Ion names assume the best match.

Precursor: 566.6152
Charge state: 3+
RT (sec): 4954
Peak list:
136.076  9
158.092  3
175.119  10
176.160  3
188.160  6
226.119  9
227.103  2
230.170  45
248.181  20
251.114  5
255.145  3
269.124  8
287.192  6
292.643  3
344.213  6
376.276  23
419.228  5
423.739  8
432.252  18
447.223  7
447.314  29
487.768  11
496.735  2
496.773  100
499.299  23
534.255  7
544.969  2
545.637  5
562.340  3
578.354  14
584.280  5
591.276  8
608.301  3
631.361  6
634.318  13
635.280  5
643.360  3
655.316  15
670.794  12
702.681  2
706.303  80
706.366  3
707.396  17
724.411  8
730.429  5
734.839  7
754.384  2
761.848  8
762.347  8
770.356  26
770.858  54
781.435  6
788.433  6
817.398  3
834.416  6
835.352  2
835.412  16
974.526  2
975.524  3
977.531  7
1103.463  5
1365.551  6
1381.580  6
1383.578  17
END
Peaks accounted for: 230.170 cleaved tag | 287.192 b1 | 376.276 y1 | 419.228 a2 | 423.739 y5-NH3++ | 432.252 y5++ | 447.223 b2 | 447.314 y2 | 487.768 y6-H2O++ | 496.773 y6++ | 534.255 b3 | 578.354 y3 | 591.276 b4 | 706.303 b5 | 707.396 y4 | 835.352 b6 | 974.526 y6-H2O | 1103.463 b8-NH3
Shortlist:
- (tmt)-GC(cam)SGDEREMAK(tmt) (high)
Mods: a TMT 6/10/11-plex tag on the N-terminus, carbamidomethylation on C2 and a TMT 6/10/11-plex tag on K11 | Molecular formula: C62[13C]8H118N18[15N]2O24S2 | Share of listed intensity explained: 50% | Cleavages seen: 10 of 10 | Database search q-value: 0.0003 | Protein match: Villin-1 (VIL1, P09327) | Taxon: Homo sapiens | Measured neutral mass: 1696.824 Da

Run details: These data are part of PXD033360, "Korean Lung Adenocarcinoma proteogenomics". Source organism: Homo sapiens. Experimental condition: material: lung tissue; clinical group: never-smoker lung adenocarcinoma without EGFR or ALK alteration; extract: tryptic peptides, high-pH reversed-phase fraction, global proteome; fraction: 21. Cleaved with trypsin. The fragmentation method was HCD, and the measurements were made on Q Exactive.